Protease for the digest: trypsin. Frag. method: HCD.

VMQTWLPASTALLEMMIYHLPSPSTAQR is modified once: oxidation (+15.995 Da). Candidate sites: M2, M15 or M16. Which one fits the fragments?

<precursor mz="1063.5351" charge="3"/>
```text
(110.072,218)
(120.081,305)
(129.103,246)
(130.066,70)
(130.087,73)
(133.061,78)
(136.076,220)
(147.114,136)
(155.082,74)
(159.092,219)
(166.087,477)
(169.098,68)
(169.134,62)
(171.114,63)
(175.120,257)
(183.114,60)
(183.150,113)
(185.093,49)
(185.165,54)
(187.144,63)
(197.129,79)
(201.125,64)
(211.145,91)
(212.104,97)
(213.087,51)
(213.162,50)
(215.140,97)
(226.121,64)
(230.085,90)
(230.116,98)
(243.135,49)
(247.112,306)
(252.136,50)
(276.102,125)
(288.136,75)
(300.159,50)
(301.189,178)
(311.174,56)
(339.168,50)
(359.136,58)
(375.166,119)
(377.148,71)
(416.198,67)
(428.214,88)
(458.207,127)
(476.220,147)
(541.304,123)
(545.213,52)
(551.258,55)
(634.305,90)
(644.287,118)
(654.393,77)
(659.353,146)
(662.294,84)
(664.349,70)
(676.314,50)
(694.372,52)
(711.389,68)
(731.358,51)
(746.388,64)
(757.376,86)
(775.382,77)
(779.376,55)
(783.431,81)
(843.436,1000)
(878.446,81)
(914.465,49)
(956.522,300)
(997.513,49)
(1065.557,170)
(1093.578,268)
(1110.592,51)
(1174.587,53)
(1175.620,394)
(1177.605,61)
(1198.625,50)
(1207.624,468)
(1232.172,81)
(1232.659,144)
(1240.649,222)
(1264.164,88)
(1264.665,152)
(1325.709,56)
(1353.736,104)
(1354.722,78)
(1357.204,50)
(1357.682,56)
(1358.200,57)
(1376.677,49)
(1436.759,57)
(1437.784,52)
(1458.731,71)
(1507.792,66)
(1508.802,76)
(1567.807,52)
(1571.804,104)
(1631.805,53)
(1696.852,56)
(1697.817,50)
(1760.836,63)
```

The modification is placed on M2, which gives VM[Oxidation]QTWLPASTALLEMMIYHLPSPSTAQR. The fragment evidence, b2 at 247.112, b4 at 476.220 and y22^2+ at 1207.624, agrees with M2 but not with M15. Looking at b2 at 247.112, b4 at 476.220 and y22^2+ at 1207.624, the match is with M2, not with M16.

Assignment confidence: secure
Fragment ions:
mz,ion
175.120,y1
659.353,y6
746.388,y7
843.436,y8
956.522,y9
1093.578,y10
1631.805,y14
1760.836,y15
1207.624,y22^2+
1264.164,y23^2+
1357.204,y24^2+
247.112,b2
375.166,b3
476.220,b4
662.294,b5
775.382,b6
1357.682,b24^2+
1198.625,y22-H2O^2+
183.114,b2-CH4SO
311.174,b3-CH4SO
458.207,b4-H2O
644.287,b5-H2O
711.389,b6-CH4SO
757.376,b6-H2O
634.305,a5
377.148,int. M[Oxidation]QT
416.198,int. QTW
428.214,int. PASTA
541.304,int. PASTAL
110.072,immonium H
136.076,immonium Y
159.092,immonium W
1264.665,y23^2+ 13C